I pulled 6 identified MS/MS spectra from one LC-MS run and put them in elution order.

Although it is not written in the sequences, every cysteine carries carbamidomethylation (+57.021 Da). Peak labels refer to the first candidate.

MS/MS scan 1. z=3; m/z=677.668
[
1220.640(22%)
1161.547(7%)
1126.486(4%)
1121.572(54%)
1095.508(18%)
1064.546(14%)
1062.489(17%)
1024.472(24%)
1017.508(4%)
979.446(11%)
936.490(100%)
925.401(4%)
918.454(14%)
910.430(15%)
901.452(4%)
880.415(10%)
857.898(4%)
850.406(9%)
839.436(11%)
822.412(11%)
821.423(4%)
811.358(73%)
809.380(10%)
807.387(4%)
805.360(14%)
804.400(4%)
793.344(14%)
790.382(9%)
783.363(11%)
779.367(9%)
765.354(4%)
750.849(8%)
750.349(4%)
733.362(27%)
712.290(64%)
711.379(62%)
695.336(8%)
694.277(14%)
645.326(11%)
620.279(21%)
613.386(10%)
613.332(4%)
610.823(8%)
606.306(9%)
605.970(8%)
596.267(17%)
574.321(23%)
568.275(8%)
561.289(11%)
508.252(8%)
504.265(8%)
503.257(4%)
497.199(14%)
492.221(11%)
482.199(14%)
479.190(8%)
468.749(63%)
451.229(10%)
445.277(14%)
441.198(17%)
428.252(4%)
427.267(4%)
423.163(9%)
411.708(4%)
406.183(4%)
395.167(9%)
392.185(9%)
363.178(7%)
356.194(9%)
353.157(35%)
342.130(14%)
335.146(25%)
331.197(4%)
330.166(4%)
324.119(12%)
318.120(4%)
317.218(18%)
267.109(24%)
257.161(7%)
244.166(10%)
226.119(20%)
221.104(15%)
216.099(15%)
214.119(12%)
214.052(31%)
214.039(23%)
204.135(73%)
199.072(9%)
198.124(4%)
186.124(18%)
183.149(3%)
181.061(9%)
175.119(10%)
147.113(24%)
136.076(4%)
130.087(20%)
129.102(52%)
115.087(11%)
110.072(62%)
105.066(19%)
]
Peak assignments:
y1 +K	147.113
y2 +G	204.135
y3 +I	317.218
y4 +Q	445.277
y5 +E	574.321
y6 +H	711.379
y6²⁺	356.194
y7 +Q	839.436
y8 +P	936.490
y8²⁺	468.749
y9²⁺ +A	504.265
y10 +G	1064.546
y11 +G	1121.572
y11²⁺	561.289
y12 +V	1220.640
y12²⁺	610.823
y17³⁺	605.970
b2 +SQ	216.099
b3 +H	353.157
b4 +T[Formyl]	482.199
b6 +TE	712.290
b7 +V	811.358
b7²⁺	406.183
b8 +V	910.430
b10 +GG	1024.472
b11 +A	1095.508
b16²⁺	857.898
y1-H2O	129.102
y1-NH3	130.087
y2-H2O	186.124
y4-H2O	427.267
y4-NH3	428.252
y7-H2O	821.423
y7-NH3	822.412
y7-NH3²⁺	411.708
b2-NH3	199.072
b3-H2O	335.146
b6-H2O	694.277
b7-H2O	793.344
a7	783.363
int. PQ-CO	198.124
int. VGG	214.119
int. PQ	226.119
int. HT[Formyl]	267.109
int. TEV	330.166
int. PQH	363.178
int. QHT[Formyl]	395.167
int. PQHE	492.221
int. HT[Formyl]TE	497.199
int. HEQI	508.252
int. PQHEQ	620.279
int. PQHEQI	733.362
imm H	110.072
y17³⁺ M+1	606.306
Best candidate: SQHT[Formyl]TEVVGGAPQHEQIGK (probable, 85%)

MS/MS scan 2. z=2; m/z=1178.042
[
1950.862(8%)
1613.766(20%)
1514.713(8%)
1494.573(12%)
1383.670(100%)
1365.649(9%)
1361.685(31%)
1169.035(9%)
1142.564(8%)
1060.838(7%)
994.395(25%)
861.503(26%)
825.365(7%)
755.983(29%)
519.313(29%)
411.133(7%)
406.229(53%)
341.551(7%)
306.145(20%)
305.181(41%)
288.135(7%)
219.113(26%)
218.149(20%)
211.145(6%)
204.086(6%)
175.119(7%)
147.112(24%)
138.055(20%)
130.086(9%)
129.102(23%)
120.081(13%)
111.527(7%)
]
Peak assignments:
y1 +K	147.112
y2 +A	218.149
y3 +S	305.181
y4 +T	406.229
y5 +L	519.313
y9	861.503
y12 +GSD[Cation:Na]	1142.564
y15 +PGS	1383.670
y17 +TE	1613.766
b2 +FA	219.113
b3 +S	306.145
b14	1494.573
y1-H2O	129.102
y1-NH3	130.086
y15-H2O	1365.649
b3-H2O	288.135
b7-H2O	825.365
precursor-H2O²⁺	1169.035
int. SYC	411.133
imm F	120.081
Best candidate: FASYCLTEPGSGSDAASLLTSAK with a sodium ion in place of a proton (+21.982 Da); the site is not settled (probable, 90%)

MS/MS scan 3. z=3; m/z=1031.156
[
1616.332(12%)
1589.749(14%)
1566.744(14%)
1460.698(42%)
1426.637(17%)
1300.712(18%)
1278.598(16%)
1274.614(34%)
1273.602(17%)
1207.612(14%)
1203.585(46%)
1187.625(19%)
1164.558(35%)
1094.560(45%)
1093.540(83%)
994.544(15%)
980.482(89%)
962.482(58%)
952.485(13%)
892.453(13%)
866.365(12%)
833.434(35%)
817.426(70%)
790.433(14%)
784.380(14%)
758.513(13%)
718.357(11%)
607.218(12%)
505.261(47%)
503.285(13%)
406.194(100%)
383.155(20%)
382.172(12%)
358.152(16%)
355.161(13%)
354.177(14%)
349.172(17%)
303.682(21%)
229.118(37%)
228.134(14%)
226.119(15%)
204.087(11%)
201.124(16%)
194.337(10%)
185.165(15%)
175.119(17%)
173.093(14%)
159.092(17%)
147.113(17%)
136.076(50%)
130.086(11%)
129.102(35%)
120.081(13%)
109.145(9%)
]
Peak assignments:
y1 +K	147.113
y3 +SD	349.172
y4 +G	406.194
y5 +V	505.261
y8 +TNL	833.434
y9 +E	962.482
y11 +AM	1164.558
y12 +N	1278.598
b6	718.357
b7 +V	817.426
b8 +Y	980.482
b10 +IN	1207.612
b15	1566.744
y1-H2O	129.102
y1-NH3	130.086
y14-CH4SO	1460.698
a8	952.485
int. IN	228.134
imm F	120.081
imm Y	136.076
Best candidate: EEGRVFVYINSGSGAVM[Oxidation]NAMETNLVGSDK with an M+1 precursor (secure, 98%)

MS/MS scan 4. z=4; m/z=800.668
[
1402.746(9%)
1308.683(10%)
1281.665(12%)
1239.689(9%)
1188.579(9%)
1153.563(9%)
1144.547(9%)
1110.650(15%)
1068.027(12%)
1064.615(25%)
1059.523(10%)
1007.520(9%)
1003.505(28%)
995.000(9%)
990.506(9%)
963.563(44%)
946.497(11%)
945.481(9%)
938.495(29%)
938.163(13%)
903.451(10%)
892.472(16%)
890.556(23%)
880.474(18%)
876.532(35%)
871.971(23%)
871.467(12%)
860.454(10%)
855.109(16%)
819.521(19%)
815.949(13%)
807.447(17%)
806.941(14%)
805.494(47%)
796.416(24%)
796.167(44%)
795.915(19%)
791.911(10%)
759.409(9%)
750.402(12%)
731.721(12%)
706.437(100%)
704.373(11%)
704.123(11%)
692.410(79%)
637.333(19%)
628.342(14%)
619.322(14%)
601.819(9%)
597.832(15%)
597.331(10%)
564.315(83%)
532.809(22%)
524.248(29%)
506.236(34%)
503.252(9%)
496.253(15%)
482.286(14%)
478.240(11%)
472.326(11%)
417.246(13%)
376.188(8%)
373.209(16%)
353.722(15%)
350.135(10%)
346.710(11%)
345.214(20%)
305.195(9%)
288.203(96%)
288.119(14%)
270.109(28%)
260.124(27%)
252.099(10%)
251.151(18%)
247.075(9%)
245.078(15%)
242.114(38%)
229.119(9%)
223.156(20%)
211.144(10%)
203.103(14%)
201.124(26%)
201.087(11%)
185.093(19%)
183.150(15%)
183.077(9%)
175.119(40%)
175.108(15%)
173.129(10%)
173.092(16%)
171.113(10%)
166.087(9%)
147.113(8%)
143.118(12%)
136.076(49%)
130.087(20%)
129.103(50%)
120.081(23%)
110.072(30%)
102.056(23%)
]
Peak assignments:
y1 +R	175.119
y2 +I	288.203
y3 +E	417.246
y4 +F	564.315
y5 +K	692.410
y5²⁺	346.710
y6 +L	805.494
y7 +A	876.532
y8 +S	963.563
y8²⁺	482.286
y9 +T	1064.615
y9²⁺	532.809
y10²⁺ +E	597.331
y11 +D	1308.683
y22²⁺	1281.665
y23³⁺ +I	892.472
y24³⁺ +H	938.163
b2 +EA	201.087
b3 +S	288.119
b5 +VH	524.248
b6 +I	637.333
b9 +QLE	1007.520
b14²⁺	759.409
b15²⁺ +L	815.949
b16²⁺ +E	880.474
b18²⁺ +MD	1003.505
b19²⁺ +E	1068.027
b2-H2O	183.077
b3-H2O	270.109
b5-H2O	506.236
b6-H2O	619.322
b11-H2O²⁺	601.819
b14-H2O²⁺	750.402
b15-H2O²⁺	806.941
b16-H2O²⁺	871.467
b18-NH3²⁺	995.000
b19-NH3²⁺	1059.523
b21-NH3²⁺	1153.563
b22-H2O²⁺	1188.579
a1	102.056
a2	173.092
a3	260.124
a5	496.253
precursor-H2O⁴⁺	795.915
precursor-NH3⁴⁺	796.167
int. SI-CO	173.129
int. PS	185.093
int. SI	201.124
int. HI-CO	223.156
int. DE	245.078
int. MD	247.075
int. HI	251.151
int. TSAL	373.209
imm H	110.072
imm F	120.081
y10²⁺ M+1	597.832
precursor-NH3⁴⁺ M+1	796.416
b15-H2O²⁺ M+1	807.447
b16-H2O²⁺ M+1	871.971
y24³⁺ M+1	938.495
Best candidate: EASVHIQLEGRPSILEMDETSALKFEIR with an M+1 precursor (secure, 99%)

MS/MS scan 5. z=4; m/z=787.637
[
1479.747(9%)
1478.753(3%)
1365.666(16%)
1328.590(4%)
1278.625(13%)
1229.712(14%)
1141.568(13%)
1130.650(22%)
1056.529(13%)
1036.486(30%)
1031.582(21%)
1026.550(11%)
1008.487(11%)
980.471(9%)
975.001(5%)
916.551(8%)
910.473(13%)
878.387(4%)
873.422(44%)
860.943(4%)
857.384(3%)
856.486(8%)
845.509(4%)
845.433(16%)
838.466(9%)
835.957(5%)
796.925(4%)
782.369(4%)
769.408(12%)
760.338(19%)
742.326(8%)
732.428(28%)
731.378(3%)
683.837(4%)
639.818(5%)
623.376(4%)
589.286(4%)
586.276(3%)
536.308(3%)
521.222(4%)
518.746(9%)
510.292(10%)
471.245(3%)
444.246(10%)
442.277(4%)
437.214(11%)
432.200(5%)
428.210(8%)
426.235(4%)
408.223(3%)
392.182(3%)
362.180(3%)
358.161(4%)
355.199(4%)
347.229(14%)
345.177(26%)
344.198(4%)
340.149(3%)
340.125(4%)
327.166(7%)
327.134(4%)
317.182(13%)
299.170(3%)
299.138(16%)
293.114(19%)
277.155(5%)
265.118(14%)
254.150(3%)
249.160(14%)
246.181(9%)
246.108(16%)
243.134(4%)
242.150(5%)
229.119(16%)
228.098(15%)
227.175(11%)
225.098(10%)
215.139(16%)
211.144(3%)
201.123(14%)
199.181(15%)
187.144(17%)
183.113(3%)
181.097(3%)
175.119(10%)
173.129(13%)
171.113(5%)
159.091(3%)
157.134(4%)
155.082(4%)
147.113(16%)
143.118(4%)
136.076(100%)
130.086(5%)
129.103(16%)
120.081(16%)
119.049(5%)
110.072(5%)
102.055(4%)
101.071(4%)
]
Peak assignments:
y1 +K	147.113
y2 +V	246.181
y3 +T	347.229
y4 +Y	510.292
y5 +L	623.376
y7 +SQ	838.466
y9 +ST	1026.550
y10 +D	1141.568
y11 +H	1278.625
y11²⁺	639.818
y12 +S	1365.666
y13 +L	1478.753
y15²⁺ +EI	860.943
y16²⁺ +V	910.473
y17²⁺ +E	975.001
y18²⁺ +Y	1056.529
b3 +GRW[Dioxidation]	432.200
b5 +PG	586.276
b7 +SS	760.338
b8 +L	873.422
b8²⁺	437.214
b9 +Y	1036.486
b9²⁺	518.746
b11 +YE	1328.590
y1-H2O	129.103
y1-NH3	130.086
b7-H2O	742.326
b8-H2O²⁺	428.210
a8	845.433
a9	1008.487
int. PG	155.082
int. SL-CO	173.129
int. SL-H2O	183.113
int. IL-CO	199.181
int. SL	201.123
int. EI-CO	215.139
int. SH	225.098
int. IL	227.175
int. EV	229.119
int. QL	242.150
int. EI	243.134
int. LY-CO	249.160
int. YT	265.118
int. LY	277.155
int. YE	293.114
int. YY-CO	299.138
int. YY	327.134
int. SHD	340.125
int. EVE-H2O	340.149
int. GSSL	345.177
int. EVE	358.161
int. YEV	392.182
int. EVEI	471.245
int. YEVE	521.222
imm Q	101.071
imm E	102.055
imm H	110.072
imm Y	136.076
imm W	159.091
Best candidate: GRW[Dioxidation]PGSSLYYEVEILSHDSTSQLYTVK (probable, 85%)

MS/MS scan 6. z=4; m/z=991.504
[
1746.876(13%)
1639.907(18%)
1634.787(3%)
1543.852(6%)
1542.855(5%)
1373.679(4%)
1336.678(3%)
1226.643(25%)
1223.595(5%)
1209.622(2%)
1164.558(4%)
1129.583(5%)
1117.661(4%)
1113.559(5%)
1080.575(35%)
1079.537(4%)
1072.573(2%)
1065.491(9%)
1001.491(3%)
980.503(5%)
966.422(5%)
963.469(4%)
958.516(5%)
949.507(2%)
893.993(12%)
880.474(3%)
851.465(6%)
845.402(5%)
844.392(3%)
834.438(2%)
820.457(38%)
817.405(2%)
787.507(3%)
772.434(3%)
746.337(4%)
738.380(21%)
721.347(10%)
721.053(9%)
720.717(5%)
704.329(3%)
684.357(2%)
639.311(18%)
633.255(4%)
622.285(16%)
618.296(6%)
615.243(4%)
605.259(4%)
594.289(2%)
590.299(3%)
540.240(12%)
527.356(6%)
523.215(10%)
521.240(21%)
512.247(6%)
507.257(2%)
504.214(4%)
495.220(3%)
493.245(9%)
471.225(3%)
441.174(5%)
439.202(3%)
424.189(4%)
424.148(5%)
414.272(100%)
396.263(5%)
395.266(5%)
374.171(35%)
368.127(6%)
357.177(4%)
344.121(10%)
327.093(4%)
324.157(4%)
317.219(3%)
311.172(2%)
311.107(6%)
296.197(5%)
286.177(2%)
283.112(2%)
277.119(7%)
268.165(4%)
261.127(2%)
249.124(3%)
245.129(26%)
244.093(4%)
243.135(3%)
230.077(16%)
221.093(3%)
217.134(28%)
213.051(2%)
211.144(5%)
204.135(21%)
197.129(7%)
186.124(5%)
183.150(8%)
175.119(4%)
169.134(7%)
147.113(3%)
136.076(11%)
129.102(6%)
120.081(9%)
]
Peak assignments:
y1 +K	147.113
y2 +G	204.135
y3 +I	317.219
y4 +P	414.272
y5 +I	527.356
y7 +FL	787.507
y10 +SKD	1117.661
y14	1542.855
y15 +P	1639.907
y15²⁺	820.457
y16²⁺ +F	893.993
y17²⁺ +E	958.516
y19²⁺ +PF	1080.575
y19³⁺	720.717
b2 +DN	230.077
b3 +N	344.121
b4 +P	441.174
b5 +V	540.240
b6 +V	639.311
b7 +V	738.380
b8 +L	851.465
b9 +E	980.503
b11 +NE	1223.595
b12 +L	1336.678
y1-H2O	129.102
y2-H2O	186.124
y4-H2O	396.263
y17-H2O²⁺	949.507
b2-NH3	213.051
b3-NH3	327.093
b4-NH3	424.148
b5-NH3	523.215
b6-NH3	622.285
b7-NH3	721.347
b8-NH3	834.438
a5	512.247
int. PV-CO	169.134
int. IP-CO	183.150
int. PV	197.129
int. IP	211.144
int. PF-CO	217.134
int. YG	221.093
int. LE	243.135
int. EN	244.093
int. PF	245.129
int. FE-CO	249.124
int. LM[Oxidation]	261.127
int. PIG	268.165
int. FE	277.119
int. M[Oxidation]Y-CO	283.112
int. PVV	296.197
int. M[Oxidation]Y	311.107
int. NPV	311.172
int. PPE	324.157
int. LEN	357.177
int. M[Oxidation]YG	368.127
int. PFE	374.171
int. PVVV	395.266
int. LM[Oxidation]Y	424.189
int. EFPP	471.225
int. NELM[Oxidation]	504.214
int. PFEF	521.240
int. PFEFP	618.296
imm F	120.081
imm Y	136.076
y19³⁺ M+1	721.053
y14 M+1	1543.852
Best candidate: DNNPVVVLENELM[Oxidation]YGVPFEFPPEAQSKDFLIPIGK with an M+1 precursor (secure, 98%)

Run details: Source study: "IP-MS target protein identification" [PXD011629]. Antibody cross-linked to CNBr-activated Sepharose 4B, pull-down from membrane or nuclear extracts; target band excised from Coomassie-stained SDS-PAGE, in-gel digested; LC-MS/MS on Q Exactive or LTQ Orbitrap Velos. Recorded for this sample: material: SDS-PAGE gel band of immunoprecipitate; treatment: immunoprecipitation with monoclonal antibody; extract: antibody pull-down, in-gel digest. The proteins were cleaved with trypsin. MS2 fragmentation method: HCD.